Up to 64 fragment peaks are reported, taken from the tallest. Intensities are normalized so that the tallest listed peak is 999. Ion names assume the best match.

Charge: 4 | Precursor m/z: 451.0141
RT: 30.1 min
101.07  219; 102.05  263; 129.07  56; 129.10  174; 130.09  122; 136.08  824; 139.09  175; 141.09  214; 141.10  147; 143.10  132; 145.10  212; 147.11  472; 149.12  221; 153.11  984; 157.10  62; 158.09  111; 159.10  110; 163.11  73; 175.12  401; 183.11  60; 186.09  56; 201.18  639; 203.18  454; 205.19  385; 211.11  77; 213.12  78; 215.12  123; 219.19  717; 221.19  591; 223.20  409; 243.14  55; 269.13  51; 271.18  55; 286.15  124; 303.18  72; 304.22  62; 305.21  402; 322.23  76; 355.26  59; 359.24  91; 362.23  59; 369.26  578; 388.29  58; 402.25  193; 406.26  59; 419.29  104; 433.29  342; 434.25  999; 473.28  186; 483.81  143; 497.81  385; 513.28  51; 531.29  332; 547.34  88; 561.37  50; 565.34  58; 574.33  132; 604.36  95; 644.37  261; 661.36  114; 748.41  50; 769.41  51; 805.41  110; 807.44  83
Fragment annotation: 175.12 [y1+]; 303.18 [y2+]; 402.25 [y3+]; 531.29 [y4+]; 644.37 [y5+]; 807.44 [y6+]; 369.26 [b1++]; 433.29 [b2++]; 497.81 [b3++]; 158.09 [y1-NH3+]; 286.15 [y2-NH3+]; 513.28 [y4-H2O+]; 101.07 [imm. Q]; 102.05 [imm. E]; 136.08 [imm. Y]
Candidates:
1. [iTRAQ8plex]-K[iTRAQ8plex]QEYLEVQR | confident
Error: -4.6 ppm
Matched intensity: 30%
Bonds covered: 8 of 8
From protein: Hepatocyte growth factor-regulated tyrosine kinase substrate (HGS, A0A8C2S6L2)
Position in protein: 520-528
Order taken from the database: none

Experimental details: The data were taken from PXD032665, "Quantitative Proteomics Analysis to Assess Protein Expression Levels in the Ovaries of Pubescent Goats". Organism of origin: Capra hircus. Sample details: strain: Anhui white goat; material: ovary; itraq mix: prepubertal and pubertal ovaries. Enzymatic digestion was performed using trypsin. Spectrometer: Q Exactive HF.